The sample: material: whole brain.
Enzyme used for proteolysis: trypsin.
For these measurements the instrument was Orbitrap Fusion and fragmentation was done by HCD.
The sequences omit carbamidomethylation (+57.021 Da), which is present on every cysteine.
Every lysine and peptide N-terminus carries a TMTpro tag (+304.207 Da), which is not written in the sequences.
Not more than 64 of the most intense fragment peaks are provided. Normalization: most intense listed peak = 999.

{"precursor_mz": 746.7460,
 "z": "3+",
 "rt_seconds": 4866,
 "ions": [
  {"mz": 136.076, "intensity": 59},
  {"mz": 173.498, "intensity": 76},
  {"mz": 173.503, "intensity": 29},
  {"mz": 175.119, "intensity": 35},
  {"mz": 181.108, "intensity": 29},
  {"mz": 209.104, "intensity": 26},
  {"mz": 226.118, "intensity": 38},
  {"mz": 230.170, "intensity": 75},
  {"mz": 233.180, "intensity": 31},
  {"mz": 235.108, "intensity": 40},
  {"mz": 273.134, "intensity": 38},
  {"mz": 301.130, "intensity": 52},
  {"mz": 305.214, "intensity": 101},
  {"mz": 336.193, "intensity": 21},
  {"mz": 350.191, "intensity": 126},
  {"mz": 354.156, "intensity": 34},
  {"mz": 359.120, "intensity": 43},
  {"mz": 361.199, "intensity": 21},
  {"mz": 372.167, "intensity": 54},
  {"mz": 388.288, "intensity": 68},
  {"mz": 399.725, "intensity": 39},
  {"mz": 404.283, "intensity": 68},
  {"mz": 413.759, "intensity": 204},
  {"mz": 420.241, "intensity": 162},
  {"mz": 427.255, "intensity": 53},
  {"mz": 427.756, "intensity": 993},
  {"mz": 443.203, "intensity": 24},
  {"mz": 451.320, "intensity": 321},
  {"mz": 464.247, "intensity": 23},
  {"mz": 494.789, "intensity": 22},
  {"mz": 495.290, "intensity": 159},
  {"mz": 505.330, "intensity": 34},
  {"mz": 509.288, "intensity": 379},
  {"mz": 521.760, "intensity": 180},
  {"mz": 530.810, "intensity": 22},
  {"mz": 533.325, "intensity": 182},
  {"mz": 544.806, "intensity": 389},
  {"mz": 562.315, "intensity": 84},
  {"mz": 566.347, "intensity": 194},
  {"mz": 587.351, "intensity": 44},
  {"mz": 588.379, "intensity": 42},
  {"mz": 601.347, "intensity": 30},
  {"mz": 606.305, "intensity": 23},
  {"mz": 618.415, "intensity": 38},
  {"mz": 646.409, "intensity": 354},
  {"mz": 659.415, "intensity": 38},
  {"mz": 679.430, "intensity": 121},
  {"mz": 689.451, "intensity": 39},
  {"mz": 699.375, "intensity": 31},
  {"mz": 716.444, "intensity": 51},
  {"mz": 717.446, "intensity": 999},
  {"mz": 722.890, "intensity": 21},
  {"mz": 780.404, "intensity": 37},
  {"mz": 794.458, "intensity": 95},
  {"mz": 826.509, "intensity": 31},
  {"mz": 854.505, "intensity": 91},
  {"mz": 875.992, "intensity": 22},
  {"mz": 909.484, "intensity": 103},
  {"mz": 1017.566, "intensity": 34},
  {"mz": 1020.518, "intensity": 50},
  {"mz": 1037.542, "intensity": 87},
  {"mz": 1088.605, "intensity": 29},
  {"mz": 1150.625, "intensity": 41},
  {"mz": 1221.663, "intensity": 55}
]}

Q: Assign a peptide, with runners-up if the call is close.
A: DLLAHYAIQDDLDK [near certain]

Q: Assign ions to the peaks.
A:
y(1)	451.320
y(2)	566.347
y(3)	679.430
y(4)	794.458
y(5)	909.484
y(6)	1037.542
y(7)	1150.625
y(8)	1221.663
b(1)	420.241
b(2)	533.325
b(3)	646.409
b(4)	717.446
b(5)	854.505
b(5)²⁺	427.756
b(6)	1017.566
b(6)²⁺	509.288
b(7)	1088.605
b(7)²⁺	544.806
b(8)²⁺	601.347
b(10)²⁺	722.890
b(11)²⁺	780.404
y(6)-NH3	1020.518
a(2)	505.330
a(3)	618.415
a(4)	689.451
a(5)	826.509
internal AH-CO	181.108
internal AH	209.104
internal YA	235.108
internal HY-CO	273.134
internal HY	301.130
internal QDD	359.120
internal AHY	372.167
internal AHYA	443.203
imm(Y)	136.076
whole tag	305.214

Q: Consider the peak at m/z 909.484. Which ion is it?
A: What appears at m/z 909.484 is y(5), namely the last 5 residues (DDLDK), charge 1+.

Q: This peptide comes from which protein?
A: Acyl-coenzyme A thioesterase 11 (Acot11, F1LX28), residues 195 to 208 (other genes whose proteins hold it: 1).